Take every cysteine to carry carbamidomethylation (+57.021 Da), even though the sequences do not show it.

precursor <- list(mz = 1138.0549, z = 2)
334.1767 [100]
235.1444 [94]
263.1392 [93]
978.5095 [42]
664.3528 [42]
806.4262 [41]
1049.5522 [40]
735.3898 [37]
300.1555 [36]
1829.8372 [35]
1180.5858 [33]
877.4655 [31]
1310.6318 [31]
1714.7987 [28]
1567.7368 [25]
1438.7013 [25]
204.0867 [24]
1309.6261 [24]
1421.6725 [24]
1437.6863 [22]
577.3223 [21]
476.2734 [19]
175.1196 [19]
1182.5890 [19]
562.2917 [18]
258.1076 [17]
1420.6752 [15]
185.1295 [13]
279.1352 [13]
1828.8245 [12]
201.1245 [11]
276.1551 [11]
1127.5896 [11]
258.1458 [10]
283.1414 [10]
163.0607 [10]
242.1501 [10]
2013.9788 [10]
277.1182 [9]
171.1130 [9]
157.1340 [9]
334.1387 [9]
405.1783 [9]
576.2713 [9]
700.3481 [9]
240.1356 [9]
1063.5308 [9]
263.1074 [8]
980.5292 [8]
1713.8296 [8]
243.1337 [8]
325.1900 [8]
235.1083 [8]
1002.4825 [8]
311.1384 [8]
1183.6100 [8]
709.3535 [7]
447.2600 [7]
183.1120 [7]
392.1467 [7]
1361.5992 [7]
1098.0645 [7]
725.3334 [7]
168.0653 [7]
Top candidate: YVALDFEQEMATAAASTSLEK (99%)
Monoisotopic mass: 2274.0726 Da; Precursor error: +10.0 ppm; Precursor neutral mass: 2274.095 Da; Peptide ends: one end was not made by the enzyme; Residues the ladder does not order: Y1-V2, S18-L19, E20-K21
Fragment annotation: {"276.1551": "y_2", "476.2734": "y_4", "577.3223": "y_5", "664.3528": "y_6", "735.3898": "y_7", "806.4262": "y_8", "877.4655": "y_9", "978.5095": "y_10", "1049.5522": "y_11", "1180.5858": "y_12", "1309.6261": "y_13", "1437.6863": "y_14", "1828.8245": "y_17", "263.1392": "b_2", "334.1767": "b_3", "447.2600": "b_4", "562.2917": "b_5", "709.3535": "b_6", "258.1458": "y_2-H2O", "1420.6752": "y_14-NH3", "235.1444": "a_2", "157.1340": "internal-AL-CO", "171.1130": "internal-VA", "183.1120": "internal-SL-H2O", "185.1295": "internal-AL", "201.1245": "internal-SL", "243.1337": "internal-LE", "258.1076": "internal-EQ", "277.1182": "internal-FE", "300.1555": "internal-ALD", "392.1467": "internal-DFE", "405.1783": "internal-FEQ", "1310.6318": "y_13 isotope", "1421.6725": "y_14-NH3 isotope", "1438.7013": "y_14 isotope"}

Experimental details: Six edible insect species were profiled by nanoflow LC-MS/MS to build homology-based protein databases and detect allergens. The design compares species rather than treatments. The sample: material: dried whole insect powder. Digestion enzyme: trypsin. The mass spectrometer was Q Exactive HF.